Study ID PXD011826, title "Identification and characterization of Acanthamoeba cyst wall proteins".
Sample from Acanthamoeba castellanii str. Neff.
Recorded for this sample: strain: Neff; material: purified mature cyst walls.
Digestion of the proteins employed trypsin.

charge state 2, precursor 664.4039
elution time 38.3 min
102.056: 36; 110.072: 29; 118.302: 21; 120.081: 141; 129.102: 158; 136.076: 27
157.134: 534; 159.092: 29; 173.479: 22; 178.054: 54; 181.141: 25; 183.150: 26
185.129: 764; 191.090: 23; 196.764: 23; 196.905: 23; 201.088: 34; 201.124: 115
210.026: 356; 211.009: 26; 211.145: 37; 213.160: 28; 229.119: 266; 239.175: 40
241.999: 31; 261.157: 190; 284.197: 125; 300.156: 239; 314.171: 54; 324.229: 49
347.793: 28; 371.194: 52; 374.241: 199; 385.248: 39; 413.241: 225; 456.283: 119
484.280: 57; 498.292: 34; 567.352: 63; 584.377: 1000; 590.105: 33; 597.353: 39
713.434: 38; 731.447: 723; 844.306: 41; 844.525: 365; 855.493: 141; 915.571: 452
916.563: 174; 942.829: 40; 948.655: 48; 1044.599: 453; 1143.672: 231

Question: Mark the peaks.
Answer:
* 102.056 = imm E
* 120.081 = imm F
* 129.102 = y1-18
* 157.134 = a2
* 183.150 = int PI-28
* 185.129 = b2
* 201.088 = int EA
* 201.124 = int VE-28
* 211.145 = int PI
* 213.160 = int IV
* 229.119 = int VE
* 261.157 = y2
* 284.197 = b3
* 300.156 = int VEA
* 314.171 = int EAL
* 324.229 = int PIL
* 374.241 = y3
* 385.248 = a4
* 413.241 = b4
* 456.283 = a5
* 484.280 = b5
* 567.352 = y5-17
* 584.377 = y5
* 731.447 = y6
* 844.525 = y7
* 915.571 = y8
* 1143.672 = y10

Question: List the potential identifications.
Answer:
#1 AIVEALFPILNK - very strong

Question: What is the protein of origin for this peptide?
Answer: Inositol-1-monophosphatase (ACA1_065900, L8GWY8), residues 266 to 277.

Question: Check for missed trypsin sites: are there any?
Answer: It has none.